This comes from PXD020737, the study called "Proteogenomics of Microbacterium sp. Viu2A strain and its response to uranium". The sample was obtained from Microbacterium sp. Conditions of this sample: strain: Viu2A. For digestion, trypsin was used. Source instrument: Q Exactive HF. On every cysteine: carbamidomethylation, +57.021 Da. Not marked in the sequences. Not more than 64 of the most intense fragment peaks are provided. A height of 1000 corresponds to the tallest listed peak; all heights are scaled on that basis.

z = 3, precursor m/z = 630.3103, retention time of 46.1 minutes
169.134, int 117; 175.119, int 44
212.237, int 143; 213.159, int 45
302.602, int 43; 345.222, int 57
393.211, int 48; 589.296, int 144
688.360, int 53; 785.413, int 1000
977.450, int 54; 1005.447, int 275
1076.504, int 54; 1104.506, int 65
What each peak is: 175.119 -> y_1, 345.222 -> y_3, 589.296 -> y_5, 688.360 -> y_6, 785.413 -> y_7, 393.211 -> y_7²⁺, 1005.447 -> b_9, 1104.506 -> b_10, 1076.504 -> a_10
Proposed peptide: FRDGTQENGVPVEDAVR
Confidence in the match: high, 90%
Competing matches: none
PTMs: none
Precursor mass error: +0.8 ppm
Backbone bonds with an ion: 6 of 16
Protein match: Threonine--tRNA ligase (thrS, A0AAD3X8C7)
Position in protein: 627-643